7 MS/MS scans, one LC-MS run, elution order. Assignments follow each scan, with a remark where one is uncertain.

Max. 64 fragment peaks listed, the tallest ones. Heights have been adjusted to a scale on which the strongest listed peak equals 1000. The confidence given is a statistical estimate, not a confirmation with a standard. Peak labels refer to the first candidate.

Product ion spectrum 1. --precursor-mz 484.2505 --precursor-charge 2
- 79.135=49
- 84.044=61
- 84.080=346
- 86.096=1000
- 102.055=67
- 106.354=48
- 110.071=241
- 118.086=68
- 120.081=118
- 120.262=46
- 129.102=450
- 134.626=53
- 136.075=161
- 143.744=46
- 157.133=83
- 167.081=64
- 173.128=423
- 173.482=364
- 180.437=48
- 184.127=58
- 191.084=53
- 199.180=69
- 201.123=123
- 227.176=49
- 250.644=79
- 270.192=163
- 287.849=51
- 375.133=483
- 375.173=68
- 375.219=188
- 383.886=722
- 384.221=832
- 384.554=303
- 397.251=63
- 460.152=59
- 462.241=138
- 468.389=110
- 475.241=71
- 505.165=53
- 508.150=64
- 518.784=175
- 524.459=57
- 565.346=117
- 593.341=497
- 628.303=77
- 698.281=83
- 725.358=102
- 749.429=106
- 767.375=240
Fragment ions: no assignments
First choice: no peptide assigned

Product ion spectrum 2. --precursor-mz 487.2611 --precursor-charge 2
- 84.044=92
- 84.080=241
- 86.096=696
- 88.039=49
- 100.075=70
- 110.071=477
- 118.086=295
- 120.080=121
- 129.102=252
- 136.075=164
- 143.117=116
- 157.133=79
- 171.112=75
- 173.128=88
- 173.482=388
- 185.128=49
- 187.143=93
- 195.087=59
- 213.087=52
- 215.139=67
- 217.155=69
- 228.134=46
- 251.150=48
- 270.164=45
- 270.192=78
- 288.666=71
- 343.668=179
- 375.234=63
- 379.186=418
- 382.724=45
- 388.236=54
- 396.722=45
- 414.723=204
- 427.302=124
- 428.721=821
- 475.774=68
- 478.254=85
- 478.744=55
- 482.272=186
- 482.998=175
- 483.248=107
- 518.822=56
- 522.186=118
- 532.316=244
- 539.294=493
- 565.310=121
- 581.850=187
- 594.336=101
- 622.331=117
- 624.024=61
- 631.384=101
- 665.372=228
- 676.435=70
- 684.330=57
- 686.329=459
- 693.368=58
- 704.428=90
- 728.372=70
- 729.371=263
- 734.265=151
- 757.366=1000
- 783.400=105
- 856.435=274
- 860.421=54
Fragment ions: 86.10 = imm. L/I | 88.04 = imm. D | 100.08 = y1-H2O | 118.09 = y1 | 143.12 = internal AV-CO | 171.11 = internal AV | 213.09 = internal PD | 217.16 = y2 | 270.19 = b2 | 343.67 = b6++ | 379.19 = b7++ | 428.72 = b8++ | 478.25 = p-H2O++ | 478.74 = p-NH3++ | 482.27 = b4 | 539.29 = b5 | 622.33 = b6-CH4SO | 686.33 = b6 | 693.37 = b7-CH4SO | 729.37 = a7 | 757.37 = b7 | 856.44 = b8
First choice: RLPDGM[Oxidation]AVV
Match confidence: very likely, 95%
Chemical formula: C41H72N12O13S
Calculated mass: 972.5063 Da
Precursor mass error: +1.4 ppm
Explained intensity: 54%
Bond coverage: 6 of 8

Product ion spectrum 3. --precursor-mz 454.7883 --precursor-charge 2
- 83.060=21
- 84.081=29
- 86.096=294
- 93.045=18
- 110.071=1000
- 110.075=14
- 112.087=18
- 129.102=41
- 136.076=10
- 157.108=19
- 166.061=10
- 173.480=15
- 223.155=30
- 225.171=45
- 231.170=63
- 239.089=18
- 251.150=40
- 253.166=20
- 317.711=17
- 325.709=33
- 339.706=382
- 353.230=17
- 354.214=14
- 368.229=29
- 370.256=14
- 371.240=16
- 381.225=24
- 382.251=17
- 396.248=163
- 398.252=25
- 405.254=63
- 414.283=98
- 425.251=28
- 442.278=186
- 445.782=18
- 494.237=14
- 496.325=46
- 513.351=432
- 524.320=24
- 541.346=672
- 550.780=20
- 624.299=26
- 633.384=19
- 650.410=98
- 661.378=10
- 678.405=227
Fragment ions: 86.10 = imm. L/I | 110.07 = imm. H | 112.09 = imm. R-NH3 | 223.16 = internal HL-CO | 231.17 = y2 | 251.15 = internal HL | 253.17 = b2-NH3 | 339.71 = b6++ | 353.23 = b3-H2O | 354.21 = b3-NH3 | 368.23 = y3 | 371.24 = b3 | 396.25 = b7++ | 414.28 = a4 | 425.25 = b4-NH3 | 442.28 = b4 | 445.78 = p-H2O++ | 513.35 = a5 | 524.32 = b5-NH3 | 541.35 = b5 | 650.41 = a6 | 661.38 = b6-NH3 | 678.41 = b6
First choice: RLTAVHLV
Match confidence: very likely, 90%
Chemical formula: C41H73N13O10
Calculated mass: 907.5603 Da
Precursor mass error: +1.9 ppm
Explained intensity: 87%
Bond coverage: 5 of 7

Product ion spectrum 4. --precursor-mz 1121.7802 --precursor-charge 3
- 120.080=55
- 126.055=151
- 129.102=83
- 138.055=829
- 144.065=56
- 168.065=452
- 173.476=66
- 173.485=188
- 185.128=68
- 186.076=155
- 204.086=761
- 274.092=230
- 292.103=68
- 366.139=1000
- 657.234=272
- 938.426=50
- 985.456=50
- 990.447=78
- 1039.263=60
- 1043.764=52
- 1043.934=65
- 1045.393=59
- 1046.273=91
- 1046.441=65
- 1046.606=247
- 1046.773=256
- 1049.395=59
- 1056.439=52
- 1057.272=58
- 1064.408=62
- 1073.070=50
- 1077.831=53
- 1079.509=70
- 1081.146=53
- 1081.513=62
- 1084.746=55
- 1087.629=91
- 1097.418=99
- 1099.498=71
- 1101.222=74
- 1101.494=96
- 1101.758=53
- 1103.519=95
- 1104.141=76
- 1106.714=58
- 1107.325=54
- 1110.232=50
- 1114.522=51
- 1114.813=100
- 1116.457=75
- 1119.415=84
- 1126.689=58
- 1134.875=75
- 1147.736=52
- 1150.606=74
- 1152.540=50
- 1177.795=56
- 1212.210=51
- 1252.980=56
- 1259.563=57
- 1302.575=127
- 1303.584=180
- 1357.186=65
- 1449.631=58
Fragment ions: no assignments
First choice: no peptide assigned

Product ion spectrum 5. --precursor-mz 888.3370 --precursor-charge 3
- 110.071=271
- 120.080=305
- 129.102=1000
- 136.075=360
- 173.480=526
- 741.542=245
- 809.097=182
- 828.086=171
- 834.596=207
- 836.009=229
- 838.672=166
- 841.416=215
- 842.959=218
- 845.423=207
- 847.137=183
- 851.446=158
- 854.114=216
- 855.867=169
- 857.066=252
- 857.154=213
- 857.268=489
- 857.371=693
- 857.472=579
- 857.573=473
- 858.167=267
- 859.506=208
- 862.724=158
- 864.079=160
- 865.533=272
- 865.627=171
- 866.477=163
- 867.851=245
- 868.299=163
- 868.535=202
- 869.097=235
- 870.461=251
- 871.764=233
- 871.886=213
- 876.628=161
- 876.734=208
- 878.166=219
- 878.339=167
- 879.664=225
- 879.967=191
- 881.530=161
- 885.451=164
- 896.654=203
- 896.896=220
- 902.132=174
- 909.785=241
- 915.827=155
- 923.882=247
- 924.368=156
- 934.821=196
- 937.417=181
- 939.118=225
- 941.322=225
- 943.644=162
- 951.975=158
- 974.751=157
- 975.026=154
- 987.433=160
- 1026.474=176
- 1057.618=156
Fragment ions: no assignments
First choice: no confident match

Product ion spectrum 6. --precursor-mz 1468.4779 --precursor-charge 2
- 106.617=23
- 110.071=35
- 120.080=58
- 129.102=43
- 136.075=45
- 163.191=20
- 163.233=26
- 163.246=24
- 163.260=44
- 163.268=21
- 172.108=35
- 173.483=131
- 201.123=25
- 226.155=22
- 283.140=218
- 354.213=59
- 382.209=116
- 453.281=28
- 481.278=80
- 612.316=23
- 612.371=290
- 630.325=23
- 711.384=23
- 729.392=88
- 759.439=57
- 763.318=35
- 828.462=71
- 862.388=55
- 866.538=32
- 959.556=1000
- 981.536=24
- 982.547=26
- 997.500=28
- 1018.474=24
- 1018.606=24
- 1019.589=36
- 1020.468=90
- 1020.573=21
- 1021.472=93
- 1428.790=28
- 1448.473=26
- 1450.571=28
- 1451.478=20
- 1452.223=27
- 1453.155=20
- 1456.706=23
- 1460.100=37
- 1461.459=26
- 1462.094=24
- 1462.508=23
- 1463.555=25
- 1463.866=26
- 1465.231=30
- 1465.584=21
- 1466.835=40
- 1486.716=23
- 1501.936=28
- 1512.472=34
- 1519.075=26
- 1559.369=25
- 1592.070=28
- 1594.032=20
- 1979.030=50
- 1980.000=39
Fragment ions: no assignments
First choice: no reliable match

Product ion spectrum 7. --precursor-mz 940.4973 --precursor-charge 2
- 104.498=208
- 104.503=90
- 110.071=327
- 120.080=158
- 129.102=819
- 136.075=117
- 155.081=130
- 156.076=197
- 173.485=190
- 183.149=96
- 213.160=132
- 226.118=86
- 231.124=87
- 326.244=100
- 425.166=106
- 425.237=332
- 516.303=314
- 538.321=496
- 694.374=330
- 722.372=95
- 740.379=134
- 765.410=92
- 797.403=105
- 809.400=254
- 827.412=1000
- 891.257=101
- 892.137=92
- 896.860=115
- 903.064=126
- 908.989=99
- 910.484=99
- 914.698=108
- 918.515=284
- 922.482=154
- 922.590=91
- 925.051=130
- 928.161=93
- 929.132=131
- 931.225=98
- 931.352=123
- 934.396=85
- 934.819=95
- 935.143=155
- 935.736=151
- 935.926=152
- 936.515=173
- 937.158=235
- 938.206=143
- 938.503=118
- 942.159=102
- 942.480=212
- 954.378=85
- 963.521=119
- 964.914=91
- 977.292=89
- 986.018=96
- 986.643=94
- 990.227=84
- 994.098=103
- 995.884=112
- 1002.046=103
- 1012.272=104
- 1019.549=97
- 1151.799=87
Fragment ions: no assignments
First choice: no peptide assigned

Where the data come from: The sample comes from Homo sapiens. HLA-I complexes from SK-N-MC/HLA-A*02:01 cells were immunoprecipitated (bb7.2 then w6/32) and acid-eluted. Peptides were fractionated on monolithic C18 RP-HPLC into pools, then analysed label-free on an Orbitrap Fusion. Conditions of this sample: run type: fraction series; strain: SK-N-MC expressing HLA-A*02:01; material: cells; health: Ewing sarcoma; treatment: interferon gamma; dose: 100 IU/mL; time: 24 h; extract: HLA class I peptides (bb7.2 immunoprecipitation); fraction: 10. The experiment did not involve protease digestion of the sample. Instrument: Orbitrap Fusion (fragmentation by HCD).